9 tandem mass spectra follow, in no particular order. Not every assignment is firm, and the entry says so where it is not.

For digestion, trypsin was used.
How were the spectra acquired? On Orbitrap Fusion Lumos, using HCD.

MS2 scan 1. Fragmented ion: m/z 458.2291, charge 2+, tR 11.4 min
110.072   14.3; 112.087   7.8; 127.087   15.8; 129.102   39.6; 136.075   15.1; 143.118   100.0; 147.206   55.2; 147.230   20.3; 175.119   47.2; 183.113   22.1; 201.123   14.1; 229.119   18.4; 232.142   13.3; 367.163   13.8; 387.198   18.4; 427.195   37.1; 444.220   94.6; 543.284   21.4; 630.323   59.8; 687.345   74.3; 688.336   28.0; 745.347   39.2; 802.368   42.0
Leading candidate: LDSGVPD(cam)R
Confidence in the match: 70%
Alternatives: n/a
Explained peaks: immonium R-17 = 112.087, y1 = 175.119, a2 = 201.123, b2 = 229.119, y3-17 = 427.195, y3 = 444.220, y4 = 543.284, y6 = 687.345, y7 = 802.368

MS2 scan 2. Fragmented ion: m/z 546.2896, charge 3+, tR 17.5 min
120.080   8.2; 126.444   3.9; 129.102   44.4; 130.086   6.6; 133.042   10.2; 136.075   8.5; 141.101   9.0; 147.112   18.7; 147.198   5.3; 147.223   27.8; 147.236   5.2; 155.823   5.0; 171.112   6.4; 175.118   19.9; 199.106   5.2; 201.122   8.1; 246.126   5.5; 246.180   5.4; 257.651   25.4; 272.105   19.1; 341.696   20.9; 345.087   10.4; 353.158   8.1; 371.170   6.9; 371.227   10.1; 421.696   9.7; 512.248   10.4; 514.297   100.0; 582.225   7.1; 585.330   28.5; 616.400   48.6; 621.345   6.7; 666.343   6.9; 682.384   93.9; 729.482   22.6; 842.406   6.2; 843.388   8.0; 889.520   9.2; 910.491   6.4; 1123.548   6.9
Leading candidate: C(pyrocam)KVNNKDLPAPIER
Confidence in the match: 75%
Alternatives: n/a
Explained peaks: y1 = 175.118, y4^2 = 257.651, b2 = 272.105, y6^2 = 341.696, b3-18 = 353.158, b3 = 371.170, b7^2 = 421.696, y4 = 514.297, b5-17 = 582.225, y5 = 585.330, y6 = 682.384, y8 = 910.491, b10 = 1123.548

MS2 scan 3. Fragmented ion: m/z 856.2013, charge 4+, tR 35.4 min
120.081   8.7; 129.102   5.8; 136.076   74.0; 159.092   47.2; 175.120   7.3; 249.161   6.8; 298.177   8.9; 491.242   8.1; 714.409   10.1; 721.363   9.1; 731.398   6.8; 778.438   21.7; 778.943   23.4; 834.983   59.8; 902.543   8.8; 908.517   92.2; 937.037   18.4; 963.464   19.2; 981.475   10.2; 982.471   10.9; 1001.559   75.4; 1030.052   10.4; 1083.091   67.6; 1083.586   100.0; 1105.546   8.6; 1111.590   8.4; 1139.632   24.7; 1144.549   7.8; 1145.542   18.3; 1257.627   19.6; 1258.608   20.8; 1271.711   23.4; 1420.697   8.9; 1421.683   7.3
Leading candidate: SLLH(cam)SNGNTYLYWFLQRPGQSPQLLIYR
Confidence in the match: 25%
Alternatives: (cam)-SLLHSNGNTYLYWFLQRPGQSPQLLIYR (10%)
Explained peaks (first sequence): immonium F = 120.081, immonium Y = 136.076, immonium W = 159.092, y1 = 175.120, b9^2 = 491.242, y12^2 = 714.409, y13^2 = 778.438, y13^2 isotope = 778.943, y14^2 = 834.983, y7 = 902.543, y15^2 = 908.517, b9-18 = 963.464, b9 = 981.475, b9 isotope = 982.471, y16^2 = 1001.559, y17^2 = 1083.091, y17^2 isotope = 1083.586, y18^2 = 1139.632, b10 = 1144.549, b11 = 1257.627, y11 = 1271.711, b12 = 1420.697

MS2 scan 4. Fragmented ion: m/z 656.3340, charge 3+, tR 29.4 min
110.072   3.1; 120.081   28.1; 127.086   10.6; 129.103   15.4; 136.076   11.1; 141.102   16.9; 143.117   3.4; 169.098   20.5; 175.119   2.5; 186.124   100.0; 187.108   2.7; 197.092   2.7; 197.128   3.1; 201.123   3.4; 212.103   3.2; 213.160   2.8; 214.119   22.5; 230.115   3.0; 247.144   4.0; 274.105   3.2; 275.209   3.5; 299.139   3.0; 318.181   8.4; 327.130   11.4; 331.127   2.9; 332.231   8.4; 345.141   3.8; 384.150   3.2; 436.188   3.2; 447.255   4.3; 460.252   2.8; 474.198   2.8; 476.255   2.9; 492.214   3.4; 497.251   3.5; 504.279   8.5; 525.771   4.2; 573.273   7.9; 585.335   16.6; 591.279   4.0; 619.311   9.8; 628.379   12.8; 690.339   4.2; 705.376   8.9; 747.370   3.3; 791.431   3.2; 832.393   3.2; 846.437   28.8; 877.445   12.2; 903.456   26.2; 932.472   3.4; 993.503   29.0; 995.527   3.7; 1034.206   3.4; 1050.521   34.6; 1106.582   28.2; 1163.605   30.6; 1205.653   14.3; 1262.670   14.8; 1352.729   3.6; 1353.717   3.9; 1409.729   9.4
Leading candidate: NVDGTAFVIFGVQDGDK(cam)K
Confidence in the match: 35%
Alternatives: NVDGTAFVIFGVQDGD(cam)KK (25%); NVDGTAFVIFGVQDGDKK(cam) (10%)
Explained peaks (first sequence): immonium F = 120.081, y1-18 = 129.103, a2 = 186.124, b2-17 = 197.092, internal GTA-18 = 212.103, internal VI = 213.160, b2 = 214.119, internal GTA = 230.115, internal FV = 247.144, internal DGT = 274.105, internal AFV = 318.181, y2 = 332.231, internal DGTA = 345.141, y3 = 447.255, y4 = 504.279, y9^2 = 525.771, y5 = 619.311, y12^2 = 705.376, y6 = 747.370, y14^2 = 791.431, y7 = 846.437, y16^2 = 877.445, y8 = 903.456, y9 = 1050.521, y10 = 1163.605, y11 = 1262.670, y12 = 1409.729

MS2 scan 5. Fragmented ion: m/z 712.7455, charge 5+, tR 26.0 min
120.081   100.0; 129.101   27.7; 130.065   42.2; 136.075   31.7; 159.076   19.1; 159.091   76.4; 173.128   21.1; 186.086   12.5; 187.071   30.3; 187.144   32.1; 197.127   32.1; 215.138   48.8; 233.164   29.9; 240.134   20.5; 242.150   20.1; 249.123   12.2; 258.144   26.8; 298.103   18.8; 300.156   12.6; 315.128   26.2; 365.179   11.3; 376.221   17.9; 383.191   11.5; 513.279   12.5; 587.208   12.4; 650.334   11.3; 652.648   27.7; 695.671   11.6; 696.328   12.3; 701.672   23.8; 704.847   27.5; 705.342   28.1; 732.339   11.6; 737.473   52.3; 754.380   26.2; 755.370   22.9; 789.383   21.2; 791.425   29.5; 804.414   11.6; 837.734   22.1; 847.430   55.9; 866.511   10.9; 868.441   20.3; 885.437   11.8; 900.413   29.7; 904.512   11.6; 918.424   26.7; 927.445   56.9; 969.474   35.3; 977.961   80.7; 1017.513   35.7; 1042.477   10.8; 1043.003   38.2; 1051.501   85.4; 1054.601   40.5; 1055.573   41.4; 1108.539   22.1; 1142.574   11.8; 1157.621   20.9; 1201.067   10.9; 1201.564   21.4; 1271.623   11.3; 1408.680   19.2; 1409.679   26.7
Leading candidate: LTVDTDSWLQGEIFTC(cam)SVVHEALH(cam)NHHTQK
Confidence in the match: 30%
Alternatives: LTVDTDSWLQGEIFTC(cam)SVVHEALHNH(cam)HTQK (5%)
Explained peaks (first sequence): immonium F = 120.081, y1-18 = 129.101, internal GE-28 = 159.076, immonium W = 159.091, internal QG = 186.086, internal GE = 187.071, a2 = 187.144, b2-18 = 197.127, b2 = 215.138, internal LQ = 242.150, internal FT = 249.123, y2-17 = 258.144, internal GEI = 300.156, internal QGE = 315.128, y3 = 376.221, y4 = 513.279, y5 = 650.334, y11-17^2 = 696.328, y11^2 = 704.847, b7 = 732.339, y12^2 = 754.380, y14^2 = 847.430, b8-18 = 900.413, b8 = 918.424, y15^2 = 927.445, y16^2 = 977.961, y17-17^2 = 1043.003, y17^2 = 1051.501, y9 = 1142.574, y20^2 = 1201.067, y20^2 isotope = 1201.564, y10 = 1271.623, y11 = 1408.680, y11 isotope = 1409.679

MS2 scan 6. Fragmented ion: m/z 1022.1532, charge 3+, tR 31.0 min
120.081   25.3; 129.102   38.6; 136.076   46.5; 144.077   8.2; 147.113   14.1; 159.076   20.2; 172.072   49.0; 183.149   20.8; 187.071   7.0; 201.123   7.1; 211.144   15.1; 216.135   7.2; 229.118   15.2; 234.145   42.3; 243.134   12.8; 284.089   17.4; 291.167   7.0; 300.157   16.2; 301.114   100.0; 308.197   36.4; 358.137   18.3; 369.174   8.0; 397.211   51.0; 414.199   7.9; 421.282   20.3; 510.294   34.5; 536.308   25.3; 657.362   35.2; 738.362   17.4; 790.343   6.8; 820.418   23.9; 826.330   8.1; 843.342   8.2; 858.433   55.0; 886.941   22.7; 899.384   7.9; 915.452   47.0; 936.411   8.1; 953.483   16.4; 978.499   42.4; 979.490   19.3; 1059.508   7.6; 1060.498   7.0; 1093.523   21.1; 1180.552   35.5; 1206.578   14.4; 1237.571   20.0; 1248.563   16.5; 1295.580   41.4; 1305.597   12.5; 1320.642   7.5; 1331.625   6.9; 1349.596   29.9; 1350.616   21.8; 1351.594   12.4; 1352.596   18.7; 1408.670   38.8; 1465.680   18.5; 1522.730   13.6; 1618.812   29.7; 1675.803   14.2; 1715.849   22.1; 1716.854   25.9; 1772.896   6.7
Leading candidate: NGELEQD(cam)YKNTPPILDSDGTYFLYSK
Confidence in the match: 40%
Alternatives: NGELE(cam)QDYKNTPPILDSDGTYFLYSK (30%)
Explained peaks (first sequence): immonium F = 120.081, y1-18 = 129.102, immonium Y = 136.076, a2 = 144.077, y1 = 147.113, internal GT = 159.076, b2 = 172.072, internal PI-28 = 183.149, internal GE = 187.071, internal LD-28 = 201.123, internal PI = 211.144, y2-18 = 216.135, internal LD = 229.118, y2 = 234.145, internal EL = 243.134, b3-17 = 284.089, internal GEL = 300.157, b3 = 301.114, internal PPI = 308.197, y3 = 397.211, b4 = 414.199, internal PPIL = 421.282, y4 = 510.294, internal PPILD = 536.308, y5 = 657.362, y6 = 820.418, b7-17 = 826.330, b7 = 843.342, y15^2 = 858.433, y8 = 978.499, y9 = 1093.523, y10 = 1180.552, b10 = 1248.563, y11 = 1295.580, b11 = 1349.596, y12 = 1408.670, y14 = 1618.812, y15 = 1715.849, y15 isotope = 1716.854

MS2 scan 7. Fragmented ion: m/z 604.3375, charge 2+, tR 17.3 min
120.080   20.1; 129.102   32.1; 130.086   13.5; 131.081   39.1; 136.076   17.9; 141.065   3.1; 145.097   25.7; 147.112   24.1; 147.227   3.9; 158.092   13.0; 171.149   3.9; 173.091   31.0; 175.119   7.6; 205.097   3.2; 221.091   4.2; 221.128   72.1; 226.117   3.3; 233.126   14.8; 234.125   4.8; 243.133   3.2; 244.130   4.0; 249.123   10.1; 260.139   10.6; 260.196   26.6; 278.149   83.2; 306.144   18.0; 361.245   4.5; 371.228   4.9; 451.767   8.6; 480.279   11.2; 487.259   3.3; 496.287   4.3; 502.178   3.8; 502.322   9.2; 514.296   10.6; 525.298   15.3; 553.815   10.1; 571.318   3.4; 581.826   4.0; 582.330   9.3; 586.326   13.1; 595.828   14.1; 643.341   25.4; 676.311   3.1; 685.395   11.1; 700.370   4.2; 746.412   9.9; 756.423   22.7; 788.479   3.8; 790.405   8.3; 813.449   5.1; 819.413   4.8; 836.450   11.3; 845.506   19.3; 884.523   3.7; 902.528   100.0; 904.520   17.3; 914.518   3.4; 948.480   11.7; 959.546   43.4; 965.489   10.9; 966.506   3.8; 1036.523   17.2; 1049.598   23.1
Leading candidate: TFGGGTK(cam)LEIK
Confidence in the match: 65%
Alternatives: n/a
Explained peaks: immonium F = 120.080, y1-18 = 129.102, y1-17 = 130.086, y1 = 147.112, internal FG = 205.097, a2 = 221.128, internal LE = 243.133, b2 = 249.123, y2 = 260.196, a3 = 278.149, b3 = 306.144, y3-18 = 371.228, y8^2 = 451.767, y9^2 = 480.279, y4 = 502.322, y10^2 = 553.815, precursor-17^2 = 595.828, y6 = 788.479, y7 = 845.506, y8-18 = 884.523, y8 = 902.528, b9 = 948.480, y9 = 959.546

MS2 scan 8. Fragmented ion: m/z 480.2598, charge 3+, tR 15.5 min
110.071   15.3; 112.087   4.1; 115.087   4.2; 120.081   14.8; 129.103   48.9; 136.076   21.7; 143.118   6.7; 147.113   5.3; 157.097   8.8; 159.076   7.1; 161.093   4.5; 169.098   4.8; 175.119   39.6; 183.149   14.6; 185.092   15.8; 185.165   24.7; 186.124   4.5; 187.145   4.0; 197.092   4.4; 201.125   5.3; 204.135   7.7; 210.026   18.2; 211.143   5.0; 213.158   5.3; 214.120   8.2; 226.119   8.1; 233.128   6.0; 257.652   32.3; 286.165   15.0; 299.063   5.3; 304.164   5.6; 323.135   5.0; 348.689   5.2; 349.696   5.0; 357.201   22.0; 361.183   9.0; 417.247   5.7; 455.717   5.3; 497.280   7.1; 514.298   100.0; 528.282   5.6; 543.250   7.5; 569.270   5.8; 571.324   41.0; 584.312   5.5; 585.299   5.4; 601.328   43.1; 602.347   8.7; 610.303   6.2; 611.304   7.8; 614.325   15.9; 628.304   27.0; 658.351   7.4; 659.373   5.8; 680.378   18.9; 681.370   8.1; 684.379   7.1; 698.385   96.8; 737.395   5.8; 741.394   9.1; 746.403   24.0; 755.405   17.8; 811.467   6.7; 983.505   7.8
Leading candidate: VNNKD(cam)LPSPIER
Confidence in the match: 60%
Alternatives: VNNK(cam)DLPSPIER (10%); (cam)-VNNKDLPSPIER (5%)
Explained peaks (first sequence): immonium R-17 = 112.087, internal PS-28 = 157.097, y1 = 175.119, internal LP-28 = 183.149, internal PS = 185.092, a2 = 186.124, b2-17 = 197.092, internal LP = 211.143, b2 = 214.120, y4^2 = 257.652, y2 = 304.164, y6^2 = 349.696, y3 = 417.247, y4-17 = 497.280, y4 = 514.298, internal NKD(cam)L = 528.282, y5-17 = 584.312, y5 = 601.328, b5-18 = 610.303, b5 = 628.304, y6-18 = 680.378, y6 = 698.385, b6 = 741.394, y7 = 811.467, y8 = 983.505

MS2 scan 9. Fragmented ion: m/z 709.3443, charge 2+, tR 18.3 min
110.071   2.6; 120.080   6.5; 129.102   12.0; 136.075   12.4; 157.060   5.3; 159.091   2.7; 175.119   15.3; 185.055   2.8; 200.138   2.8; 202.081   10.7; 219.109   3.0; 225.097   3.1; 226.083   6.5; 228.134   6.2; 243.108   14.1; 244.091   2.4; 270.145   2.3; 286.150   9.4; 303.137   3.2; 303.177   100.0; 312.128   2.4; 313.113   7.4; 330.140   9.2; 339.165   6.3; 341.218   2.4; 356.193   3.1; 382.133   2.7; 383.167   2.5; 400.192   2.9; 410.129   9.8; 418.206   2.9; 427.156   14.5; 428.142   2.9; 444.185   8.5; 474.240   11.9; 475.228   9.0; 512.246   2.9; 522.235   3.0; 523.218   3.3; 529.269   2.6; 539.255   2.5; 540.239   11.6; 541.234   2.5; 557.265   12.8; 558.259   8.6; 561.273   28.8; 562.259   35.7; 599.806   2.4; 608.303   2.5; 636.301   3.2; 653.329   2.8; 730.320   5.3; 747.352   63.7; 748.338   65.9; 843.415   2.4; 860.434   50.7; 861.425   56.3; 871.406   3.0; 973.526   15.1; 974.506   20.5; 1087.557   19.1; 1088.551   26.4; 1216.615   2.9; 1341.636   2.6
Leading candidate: SNQNLLWSGN(deam)QR
Confidence in the match: 99%
Alternatives: n/a
Calculated monoisotopic mass: 1416.6746 Da
Explained peaks: immonium W = 159.091, y1 = 175.119, b2-17 = 185.055, internal NL-28 = 200.138, b2 = 202.081, internal NL = 228.134, internal NQ = 243.108, internal N(deam)Q = 244.091, y2-17 = 286.150, y2 = 303.177, b3-18 = 312.128, b3-17 = 313.113, b3 = 330.140, internal NLL = 341.218, internal QNL = 356.193, y3-18 = 400.192, y3 = 418.206, b4-17 = 427.156, b4 = 444.185, y4 = 475.228, b5-18 = 539.255, b5-17 = 540.239, b5 = 557.265, y5 = 562.259, y10-18^2 = 599.806, b6-17 = 653.329, y6-18 = 730.320, y6 = 748.338, y7-18 = 843.415, y7 = 861.425, y8 = 974.506, y9 = 1088.551, y10 = 1216.615